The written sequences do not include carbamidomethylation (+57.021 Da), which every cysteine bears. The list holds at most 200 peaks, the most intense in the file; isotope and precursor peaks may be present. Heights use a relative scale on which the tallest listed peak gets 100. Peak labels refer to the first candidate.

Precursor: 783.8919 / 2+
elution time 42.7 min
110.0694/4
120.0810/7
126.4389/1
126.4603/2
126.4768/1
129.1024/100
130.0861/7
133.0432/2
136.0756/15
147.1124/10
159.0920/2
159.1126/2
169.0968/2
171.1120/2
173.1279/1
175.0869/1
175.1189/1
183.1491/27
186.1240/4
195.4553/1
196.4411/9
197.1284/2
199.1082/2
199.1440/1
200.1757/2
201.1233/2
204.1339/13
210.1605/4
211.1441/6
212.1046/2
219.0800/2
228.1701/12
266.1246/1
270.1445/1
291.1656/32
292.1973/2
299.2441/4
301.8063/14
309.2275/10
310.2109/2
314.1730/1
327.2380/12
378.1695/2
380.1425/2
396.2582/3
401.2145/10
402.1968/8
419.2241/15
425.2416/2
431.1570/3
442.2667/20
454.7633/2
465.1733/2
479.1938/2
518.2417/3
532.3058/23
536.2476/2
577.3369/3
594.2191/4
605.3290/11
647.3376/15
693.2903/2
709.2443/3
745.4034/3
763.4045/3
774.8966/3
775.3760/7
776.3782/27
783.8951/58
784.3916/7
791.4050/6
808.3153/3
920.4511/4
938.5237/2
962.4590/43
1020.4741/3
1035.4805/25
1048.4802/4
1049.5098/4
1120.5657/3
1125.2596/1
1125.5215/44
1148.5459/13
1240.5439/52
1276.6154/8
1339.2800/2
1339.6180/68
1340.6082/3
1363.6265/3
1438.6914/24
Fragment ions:
129.1024 y1-H2O
1339.6180 y11
783.8951 parent^2
1240.5439 y10
1125.5215 y9
962.4590 y8
291.1656 y3
776.3782 y7
1035.4805 b8
1438.6914 y12
532.3058 y5
442.2667 b4
647.3376 y6
136.0756 Imm-Y
419.2241 y4
1148.5459 b9
204.1339 y2
228.1701 b2
327.2380 b3
605.3290 b5
401.2145 y4-H2O
147.1124 y1
309.2275 b3-H2O
1276.6154 b10
402.1968 y4-NH3
784.3916 parent^2+i
775.3760 parent-NH3^2
130.0861 y1-NH3
791.4050 b6
211.1441 b2-NH3
186.1240 y2-H2O
299.2441 a3
210.1605 b2-H2O
920.4511 b7
594.2191 internal-DYWE
1120.5657 a9
577.3369 a5
518.2417 b8^2
431.1570 internal-WED
774.8966 parent-H2O^2
465.1733 internal-DYW
310.2109 b3-NH3
200.1757 a2
425.2416 b4-NH3
159.0920 Imm-W
479.1938 internal-YWE
314.1730 internal-VVD
199.1440 internal-VV
Best match: KVVDYWEDIQSGK
How sure: very high
PTMs: none
Elemental formula: C71H107N17O23
Monoisotopic mass: 1565.7726 Da
Explained intensity: 84%
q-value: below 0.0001
Protein: Uncharacterized protein (SMACR_07760, A0A8S8ZPT6)
Organism: Sordaria macrospora
Order taken from the database: none

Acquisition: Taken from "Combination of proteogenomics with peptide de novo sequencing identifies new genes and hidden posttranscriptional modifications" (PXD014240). Sample species: Sordaria macrospora. Recorded for this sample: strain: R19027 (wild type); genotype: wild type; genome: PRJNA391581; material: mycelium; time: 7 days; medium: BMM liquid medium; method: trypsin digestion, pH 8. Cleaved with trypsin.